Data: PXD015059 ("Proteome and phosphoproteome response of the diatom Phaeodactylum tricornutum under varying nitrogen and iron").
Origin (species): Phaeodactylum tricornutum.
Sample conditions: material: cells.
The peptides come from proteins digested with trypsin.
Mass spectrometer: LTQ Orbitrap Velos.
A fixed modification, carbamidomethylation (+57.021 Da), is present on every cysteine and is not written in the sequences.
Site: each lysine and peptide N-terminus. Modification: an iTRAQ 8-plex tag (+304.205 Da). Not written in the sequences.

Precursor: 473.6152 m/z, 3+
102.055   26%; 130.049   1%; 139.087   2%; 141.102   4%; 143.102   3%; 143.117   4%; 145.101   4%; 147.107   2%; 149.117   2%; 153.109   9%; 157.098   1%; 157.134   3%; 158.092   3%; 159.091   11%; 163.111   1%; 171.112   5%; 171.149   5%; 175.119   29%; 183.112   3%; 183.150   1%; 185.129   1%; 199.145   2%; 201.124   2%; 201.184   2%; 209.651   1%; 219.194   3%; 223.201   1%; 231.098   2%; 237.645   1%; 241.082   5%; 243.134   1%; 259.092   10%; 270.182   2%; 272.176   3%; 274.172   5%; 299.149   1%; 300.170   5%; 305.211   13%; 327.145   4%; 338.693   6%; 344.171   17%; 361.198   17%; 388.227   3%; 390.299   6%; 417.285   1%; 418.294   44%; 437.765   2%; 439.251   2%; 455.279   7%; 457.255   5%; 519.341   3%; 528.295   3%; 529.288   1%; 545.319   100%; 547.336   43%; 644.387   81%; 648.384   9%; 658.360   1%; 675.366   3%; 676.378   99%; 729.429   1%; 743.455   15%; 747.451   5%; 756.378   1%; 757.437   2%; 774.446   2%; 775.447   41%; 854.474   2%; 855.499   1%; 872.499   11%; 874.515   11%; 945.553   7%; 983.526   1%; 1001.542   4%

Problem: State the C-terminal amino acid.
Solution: R = arginine.

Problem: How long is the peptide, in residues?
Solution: Number of residues: 9.

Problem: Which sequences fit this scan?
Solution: IEEVVALWR (prob. 0.99)

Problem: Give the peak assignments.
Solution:
imm E	102.055
internal-VA-CO	143.117
internal-AL-CO	157.134
y1-NH3	158.092
imm W	159.091
internal-VA	171.112
internal-VV-CO	171.149
y1	175.119
internal-AL	185.129
internal-VV	199.145
internal-EE-CO	231.098
y3^2	237.645
internal-EE-H2O	241.082
internal-EE	259.092
internal-VVA	270.182
internal-LW-CO	272.176
internal-LW	300.170
cleaved tag	305.211
y2-NH3	344.171
y2	361.198
a1	390.299
b1	418.294
y3-NH3	457.255
a2	519.341
y4-NH3	528.295
y4	545.319
b2	547.336
y5	644.387
a3	648.384
b3	676.378
y6	743.455
a4	747.451
b4-H2O	757.437
b4	775.447
y7	872.499
b5	874.515
b6	945.553
y8-H2O	983.526
y8	1001.542

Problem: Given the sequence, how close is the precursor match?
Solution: Computed m/z 473.6151, giving +0.1 ppm error.

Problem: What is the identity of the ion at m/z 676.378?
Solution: The signal at m/z 676.378 is annotated b3: the first 3 residues (IEE), charge 1+.